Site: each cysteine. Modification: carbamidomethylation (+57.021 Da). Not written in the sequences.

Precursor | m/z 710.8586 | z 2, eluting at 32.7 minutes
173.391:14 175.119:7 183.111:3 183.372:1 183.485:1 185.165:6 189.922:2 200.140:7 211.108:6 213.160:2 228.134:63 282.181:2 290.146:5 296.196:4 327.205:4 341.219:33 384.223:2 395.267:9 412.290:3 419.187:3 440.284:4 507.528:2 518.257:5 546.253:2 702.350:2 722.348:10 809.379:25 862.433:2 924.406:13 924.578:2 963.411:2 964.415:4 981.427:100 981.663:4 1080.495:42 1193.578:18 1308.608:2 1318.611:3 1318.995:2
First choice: LNLVGDSGFVEDR
Reliability: confident
Intensity explained: 86%
Cleavages seen: 10 of 12
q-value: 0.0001
Taxon: Ferrimicrobium acidiphilum
Measured neutral mass: 1419.703 Da
Order not fixed by the main ion series: L1-N2, G8-F9
Fragment assignments:
173.391 14 n/a
175.119 7 y(1)+
183.111 3 n/a
183.372 1 n/a
183.485 1 n/a
185.165 6 int(LV-CO)
189.922 2 n/a
200.140 7 a(2)+
211.108 6 b(2)-NH3+
213.160 2 int(LV)
228.134 63 b(2)+
282.181 2 n/a
290.146 5 y(2)+
296.196 4 n/a
327.205 4 int(NLV)
341.219 33 b(3)+
384.223 2 int(NLVG)
395.267 9 n/a
412.290 3 a(4)+
419.187 3 y(3)+
440.284 4 b(4)+
507.528 2 n/a
518.257 5 y(4)+
546.253 2 n/a
702.350 2 precursor-NH3++
722.348 10 y(6)+
809.379 25 y(7)+
862.433 2 n/a
924.406 13 y(8)+
924.578 2 n/a
963.411 2 y(9)-H2O+
964.415 4 n/a
981.427 100 y(9)+
981.663 4 n/a
1080.495 42 y(10)+
1193.578 18 y(11)+
1308.608 2 n/a
1318.611 3 n/a
1318.995 2 n/a

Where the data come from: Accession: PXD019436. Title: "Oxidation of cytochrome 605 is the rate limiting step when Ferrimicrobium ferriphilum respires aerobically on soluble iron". Sample origin: Ferrimicrobium acidiphilum DSM 19497. Conditions of this sample: run type: fraction series; strain: DSM 19497; material: cells; fraction: basic reverse phase fraction 08. Cleaved with trypsin. The fragmentation method was HCD, and the measurements were made on Orbitrap Fusion.